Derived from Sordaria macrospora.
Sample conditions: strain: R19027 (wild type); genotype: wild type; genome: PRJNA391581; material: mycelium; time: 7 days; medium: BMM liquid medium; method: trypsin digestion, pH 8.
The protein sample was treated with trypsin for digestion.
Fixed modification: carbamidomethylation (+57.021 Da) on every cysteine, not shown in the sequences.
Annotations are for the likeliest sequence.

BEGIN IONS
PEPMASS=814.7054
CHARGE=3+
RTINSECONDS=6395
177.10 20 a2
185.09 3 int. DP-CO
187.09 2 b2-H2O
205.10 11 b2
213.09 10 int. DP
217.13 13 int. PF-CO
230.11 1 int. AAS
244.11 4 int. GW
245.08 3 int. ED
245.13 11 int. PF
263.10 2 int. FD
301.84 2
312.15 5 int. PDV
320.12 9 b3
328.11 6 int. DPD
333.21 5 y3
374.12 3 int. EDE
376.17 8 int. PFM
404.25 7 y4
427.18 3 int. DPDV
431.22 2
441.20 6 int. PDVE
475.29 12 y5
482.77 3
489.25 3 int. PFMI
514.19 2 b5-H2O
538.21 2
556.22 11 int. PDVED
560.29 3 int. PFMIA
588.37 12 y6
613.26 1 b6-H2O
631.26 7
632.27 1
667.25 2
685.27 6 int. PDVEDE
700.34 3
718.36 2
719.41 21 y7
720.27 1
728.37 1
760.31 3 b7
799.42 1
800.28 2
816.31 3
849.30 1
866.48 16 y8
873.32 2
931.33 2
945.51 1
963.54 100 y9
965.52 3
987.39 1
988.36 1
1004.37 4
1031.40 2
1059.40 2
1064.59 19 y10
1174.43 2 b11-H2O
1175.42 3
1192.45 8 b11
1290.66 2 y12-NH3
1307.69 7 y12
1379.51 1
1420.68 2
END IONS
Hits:
1. GFDPDVEDEMGWTPFMIAASVK	0.99
Modifications: none
Calculated mass: 2441.0919 Da
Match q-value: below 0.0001
Observed mass: 2441.094 Da
Order not fixed by the main ion series: G1-F2, P4-E7, D8-M10, S20-K22